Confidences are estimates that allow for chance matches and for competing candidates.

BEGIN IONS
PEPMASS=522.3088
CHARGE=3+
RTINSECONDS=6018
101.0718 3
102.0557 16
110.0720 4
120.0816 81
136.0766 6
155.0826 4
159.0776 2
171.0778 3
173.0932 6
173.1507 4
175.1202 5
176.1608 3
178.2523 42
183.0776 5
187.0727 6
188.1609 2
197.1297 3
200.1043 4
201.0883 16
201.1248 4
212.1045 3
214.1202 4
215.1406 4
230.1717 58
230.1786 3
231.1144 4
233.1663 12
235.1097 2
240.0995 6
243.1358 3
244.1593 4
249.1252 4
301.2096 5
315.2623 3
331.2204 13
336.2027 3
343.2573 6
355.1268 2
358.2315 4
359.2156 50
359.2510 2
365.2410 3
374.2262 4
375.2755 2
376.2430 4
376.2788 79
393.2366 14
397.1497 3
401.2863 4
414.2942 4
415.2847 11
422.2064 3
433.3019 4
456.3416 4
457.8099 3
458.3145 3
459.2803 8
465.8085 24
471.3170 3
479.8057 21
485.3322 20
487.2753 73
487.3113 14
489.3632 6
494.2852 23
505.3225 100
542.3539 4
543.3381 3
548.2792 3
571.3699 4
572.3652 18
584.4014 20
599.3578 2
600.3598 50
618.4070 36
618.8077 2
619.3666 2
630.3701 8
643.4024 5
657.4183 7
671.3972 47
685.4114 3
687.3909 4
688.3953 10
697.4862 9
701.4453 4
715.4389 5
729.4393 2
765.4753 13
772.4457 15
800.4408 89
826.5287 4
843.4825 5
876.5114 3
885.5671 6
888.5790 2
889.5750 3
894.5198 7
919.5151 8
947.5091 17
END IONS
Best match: [TMT6plex]-EQIAEFLEK[TMT6plex]
Match confidence: 0.99
Modified residues: a TMT 6/10/11-plex tag on the N-terminus and a TMT 6/10/11-plex tag on K9
Formula: C66[13C]8H119N13[15N]2O21
Precursor error: +8.4 ppm
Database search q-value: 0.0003
Residues the ladder does not order: none
Fragment ions: 101.0718: immonium Q, 102.0557: immonium E, 120.0816: immonium F, 173.0932: int. AE-CO, 183.0776: int. AE-H2O, 201.0883: int. AE, 215.1406: int. LE-CO, 230.1717: tag ion, 243.1358: int. LE, 244.1593: y2-H2O(2+), 331.2204: a1, 359.2156: b1, 359.2510: y1-NH3, 376.2788: y1, 459.2803: a2, 487.2753: b2, 487.3113: y2-H2O, 505.3225: y2, 572.3652: a3, 600.3598: b3, 618.4070: y3, 643.4024: a4, 671.3972: b4, 765.4753: y4, 772.4457: a5, 800.4408: b5, 876.5114: y5-H2O, 894.5198: y5, 919.5151: a6, 947.5091: b6

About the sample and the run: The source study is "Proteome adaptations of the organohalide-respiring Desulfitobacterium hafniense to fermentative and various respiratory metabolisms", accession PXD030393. organism=Desulfitobacterium hafniense DCB-2. Experimental condition: strain: DCB-2; material: cells; extract: OFF-Gel peptide fraction; fraction: 01. For digestion, trypsin was used. How were the spectra acquired? On Orbitrap Fusion Lumos, using HCD.